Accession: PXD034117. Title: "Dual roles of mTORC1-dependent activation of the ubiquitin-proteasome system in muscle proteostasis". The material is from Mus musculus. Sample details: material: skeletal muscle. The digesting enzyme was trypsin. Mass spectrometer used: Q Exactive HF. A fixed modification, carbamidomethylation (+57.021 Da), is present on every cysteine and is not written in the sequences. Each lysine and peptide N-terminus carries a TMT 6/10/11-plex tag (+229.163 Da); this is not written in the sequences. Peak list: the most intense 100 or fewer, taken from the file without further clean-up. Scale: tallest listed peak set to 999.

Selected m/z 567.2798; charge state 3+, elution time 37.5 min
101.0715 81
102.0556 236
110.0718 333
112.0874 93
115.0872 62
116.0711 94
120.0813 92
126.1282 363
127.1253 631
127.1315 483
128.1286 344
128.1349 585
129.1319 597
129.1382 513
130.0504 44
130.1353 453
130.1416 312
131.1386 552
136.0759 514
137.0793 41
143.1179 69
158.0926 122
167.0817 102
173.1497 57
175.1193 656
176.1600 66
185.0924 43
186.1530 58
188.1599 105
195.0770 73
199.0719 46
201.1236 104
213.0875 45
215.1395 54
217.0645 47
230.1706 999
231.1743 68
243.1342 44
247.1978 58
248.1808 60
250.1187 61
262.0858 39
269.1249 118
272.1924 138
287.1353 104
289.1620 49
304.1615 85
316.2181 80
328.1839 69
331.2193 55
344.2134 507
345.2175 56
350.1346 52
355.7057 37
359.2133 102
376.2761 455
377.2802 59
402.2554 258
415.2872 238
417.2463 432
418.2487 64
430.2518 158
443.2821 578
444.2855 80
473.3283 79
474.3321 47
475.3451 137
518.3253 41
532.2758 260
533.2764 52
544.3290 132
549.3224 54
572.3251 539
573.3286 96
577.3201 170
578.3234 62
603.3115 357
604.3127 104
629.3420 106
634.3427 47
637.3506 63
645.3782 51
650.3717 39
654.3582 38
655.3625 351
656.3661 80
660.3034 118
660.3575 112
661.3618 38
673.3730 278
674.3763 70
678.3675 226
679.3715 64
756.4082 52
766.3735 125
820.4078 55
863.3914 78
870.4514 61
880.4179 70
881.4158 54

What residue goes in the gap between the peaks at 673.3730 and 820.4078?
Taking the difference yields 147.0348, in agreement with methionine (M) with oxidation, residue mass 147.0354.

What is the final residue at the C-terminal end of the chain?
That is arginine (R).

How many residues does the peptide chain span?
12 amino acid residues.

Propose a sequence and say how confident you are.
NVETM(ox)NYADIER
Confidence: 99%
Close rivals: none found

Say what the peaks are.
102.0556 → imm. E
112.0874 → imm. R-NH3
126.1282 → reporter ion
127.1253 → reporter ion
127.1315 → reporter ion
128.1286 → reporter ion
128.1349 → reporter ion
129.1319 → reporter ion
129.1382 → reporter ion
130.1353 → reporter ion
130.1416 → reporter ion
131.1386 → reporter ion
136.0759 → imm. Y
137.0793 → imm. Y iso1
158.0926 → y1-NH3
175.1193 → y1
215.1395 → IE-CO internal
230.1706 → cleaved tag
231.1743 → cleaved tag iso1
243.1342 → IE internal
262.0858 → M(ox)N internal
287.1353 → y2-NH3
304.1615 → y2
316.2181 → a1
344.2134 → b1
345.2175 → b1 iso1
350.1346 → YAD internal
415.2872 → a2
417.2463 → y3
418.2487 → y3 iso1
443.2821 → b2
444.2855 → b2 iso1
532.2758 → y4
533.2764 → y4 iso1
544.3290 → a3
572.3251 → b3
573.3286 → b3 iso1
603.3115 → y5
604.3127 → y5 iso1
645.3782 → a4
655.3625 → b4-H2O
656.3661 → b4-H2O iso1
673.3730 → b4
674.3763 → b4 iso1
756.4082 → b5-CH4SO
766.3735 → y6
820.4078 → b5
863.3914 → y7-NH3
870.4514 → b6-CH4SO
880.4179 → y7
881.4158 → y7 iso1

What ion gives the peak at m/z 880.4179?
That's y7 at m/z 880.4179, in other words the last 7 residues (NYADIER), charge 1+.

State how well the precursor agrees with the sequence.
Taking 567.2768 as the calculated m/z, the error equals +5.3 ppm.